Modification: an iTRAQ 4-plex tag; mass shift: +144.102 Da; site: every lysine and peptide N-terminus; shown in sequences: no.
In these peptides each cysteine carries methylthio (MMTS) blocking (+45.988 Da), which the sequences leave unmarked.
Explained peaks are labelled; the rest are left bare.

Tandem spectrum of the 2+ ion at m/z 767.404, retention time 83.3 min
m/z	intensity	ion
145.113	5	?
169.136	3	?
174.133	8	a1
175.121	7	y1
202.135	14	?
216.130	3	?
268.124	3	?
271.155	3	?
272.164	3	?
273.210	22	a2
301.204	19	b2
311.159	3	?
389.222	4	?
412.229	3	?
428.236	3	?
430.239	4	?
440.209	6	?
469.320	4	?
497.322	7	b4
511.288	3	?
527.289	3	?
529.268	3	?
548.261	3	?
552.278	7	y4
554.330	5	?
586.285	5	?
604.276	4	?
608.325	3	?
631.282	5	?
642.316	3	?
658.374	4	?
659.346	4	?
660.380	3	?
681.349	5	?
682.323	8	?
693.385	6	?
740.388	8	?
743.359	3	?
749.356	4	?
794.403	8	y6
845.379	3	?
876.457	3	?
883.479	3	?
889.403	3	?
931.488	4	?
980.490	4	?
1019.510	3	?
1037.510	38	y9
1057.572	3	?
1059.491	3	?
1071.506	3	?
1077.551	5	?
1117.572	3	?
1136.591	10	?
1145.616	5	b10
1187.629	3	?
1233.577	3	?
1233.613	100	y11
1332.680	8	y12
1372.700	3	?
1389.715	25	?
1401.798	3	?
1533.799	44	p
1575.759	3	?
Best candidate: GVPVGGELEYVDR (confident)
Intensity explained: 54%; Bond coverage: 7 of 12; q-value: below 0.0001; Protein's organism: Acidithiobacillus ferrooxidans; Observed mass: 1532.793 Da; Stretches of unproven order: P3-V4, G5-E7, L8-E9, V11-D12

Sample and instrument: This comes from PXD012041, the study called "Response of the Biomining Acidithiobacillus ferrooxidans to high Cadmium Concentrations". The sample was sourced from Acidithiobacillus ferrooxidans ATCC 53993. The sample: strain: ATCC 53993; material: cells; itraq mix: control (114), adapted to 100 mM CdSO4 (115), 60 min shock in 75 mM CdSO4 (116). Protein digestion was performed with trypsin. Spectra were acquired on TripleTOF 5600.